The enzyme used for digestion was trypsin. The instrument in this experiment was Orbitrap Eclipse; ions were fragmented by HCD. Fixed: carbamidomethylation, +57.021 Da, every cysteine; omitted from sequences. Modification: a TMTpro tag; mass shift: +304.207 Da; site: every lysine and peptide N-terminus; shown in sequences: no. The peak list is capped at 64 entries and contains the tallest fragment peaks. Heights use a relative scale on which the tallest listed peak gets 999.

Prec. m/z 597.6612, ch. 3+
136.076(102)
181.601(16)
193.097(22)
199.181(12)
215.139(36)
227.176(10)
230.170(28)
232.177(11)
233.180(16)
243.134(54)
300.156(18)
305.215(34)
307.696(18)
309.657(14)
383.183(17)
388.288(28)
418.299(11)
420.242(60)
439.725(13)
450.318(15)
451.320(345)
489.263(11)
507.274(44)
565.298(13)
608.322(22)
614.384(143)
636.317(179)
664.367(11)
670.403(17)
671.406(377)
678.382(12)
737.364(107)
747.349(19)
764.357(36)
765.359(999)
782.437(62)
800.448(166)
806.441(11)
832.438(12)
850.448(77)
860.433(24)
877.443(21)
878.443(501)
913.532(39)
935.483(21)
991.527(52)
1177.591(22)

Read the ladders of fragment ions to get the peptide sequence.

At charge 3+, a precursor m/z of 597.6612 gives a neutral mass of 1789.962 Da.

y fragments, read from the C-terminus, starting with one water and one proton (19.018):
y1 451.320: +432.302 = K(+304.21)
y2 614.384: +163.064 = Y
y3 671.406: +57.022 = G
y4 800.448: +129.042 = E
y5 913.532: +113.084 = L/I
MH+ exceeds the last y ion by 877.44, corresponding to an unresolved gap

From a start of one proton (1.007), the b ions read from the N-terminal end:
b1 420.242: +419.235 = D with the terminal +304.21
b2 507.274: +87.032 = S
b3 636.317: +129.043 = E
b4 765.359: +129.042 = E
b5 878.443: +113.084 = L/I
b6 991.527: +113.084 = L/I
b? 1177.591: +186.064 = tentatively W, or A + D, or E + G, order unknown
MH+ minus water minus the last b ion: 595.37 = tentatively K(+304.21) + Y, order unknown

The peptide DSEEILEGYK is the match, with a theoretical mass of 1789.959 Da. The mass differences alone cannot distinguish L from I.

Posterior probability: 0.99
Fragment annotation:
* 136.076 = imm Y
* 199.181 = int. IL-CO
* 215.139 = int. EI-CO
* 227.176 = int. IL
* 243.134 = int. EI
* 300.156 = int. LEG
* 305.215 = whole tag
* 307.696 = y2(2+)
* 420.242 = b1
* 451.320 = y1
* 489.263 = b2-H2O
* 507.274 = b2
* 608.322 = a3
* 614.384 = y2
* 636.317 = b3
* 671.406 = y3
* 737.364 = a4
* 747.349 = b4-H2O
* 765.359 = b4
* 782.437 = y4-H2O
* 800.448 = y4
* 850.448 = a5
* 860.433 = b5-H2O
* 878.443 = b5
* 913.532 = y5
* 991.527 = b6
* 1177.591 = b8